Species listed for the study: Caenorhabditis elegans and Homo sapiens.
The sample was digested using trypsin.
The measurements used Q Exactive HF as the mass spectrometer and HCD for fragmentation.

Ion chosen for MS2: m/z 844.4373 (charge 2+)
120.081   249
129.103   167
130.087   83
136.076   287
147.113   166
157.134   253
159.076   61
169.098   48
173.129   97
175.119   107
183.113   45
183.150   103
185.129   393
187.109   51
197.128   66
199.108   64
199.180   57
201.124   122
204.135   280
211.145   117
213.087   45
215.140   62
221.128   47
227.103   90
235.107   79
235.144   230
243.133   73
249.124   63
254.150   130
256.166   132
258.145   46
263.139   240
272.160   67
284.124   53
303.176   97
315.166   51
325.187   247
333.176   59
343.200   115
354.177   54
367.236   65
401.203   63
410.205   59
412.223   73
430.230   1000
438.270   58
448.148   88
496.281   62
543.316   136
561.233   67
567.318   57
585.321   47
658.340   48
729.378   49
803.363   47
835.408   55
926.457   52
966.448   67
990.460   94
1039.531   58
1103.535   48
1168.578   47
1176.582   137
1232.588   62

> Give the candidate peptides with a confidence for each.
  ALASIEINM[Oxidation]ADIPEGK (near certain)

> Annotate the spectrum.
y4	430.23
b2	185.13
y2	204.14
a2	157.13
b4-H2O	325.19
y1-H2O	129.10
y1	147.11
y5	543.32
b3	256.17
int(LAS-H2O)	254.15
int(SI)	201.12
int(IP)	211.15
b4	343.20
int(IP-CO)	183.15
int(SI-CO)	173.13
y9	990.46
int(PE)	227.10
int(NM[Oxidation]AD)	448.15
y1-NH3	130.09
int(IE)	243.13
y4-H2O	412.22
int(LAS)	272.16
int(PE-CO)	199.11
int(ASIE)	401.20
int(IE-CO)	215.14
y11	1232.59
int(AS)	159.08
y3	333.18
b5-H2O	438.27
b6-H2O	567.32
int(PEG)	284.12
y9-CH4SO	926.46
y3-H2O	315.17
y2-NH3	187.11
y7	729.38
y10	1103.54
y6	658.34
y11-CH4SO	1168.58
b6	585.32
int(SI-H2O)	183.11

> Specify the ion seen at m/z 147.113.
m/z 147.113 is identified as y1, representing the last residue (K), charge 1+.

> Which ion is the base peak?
m/z 430.230 is y4: the last 4 residues (PEGK), charge 1+.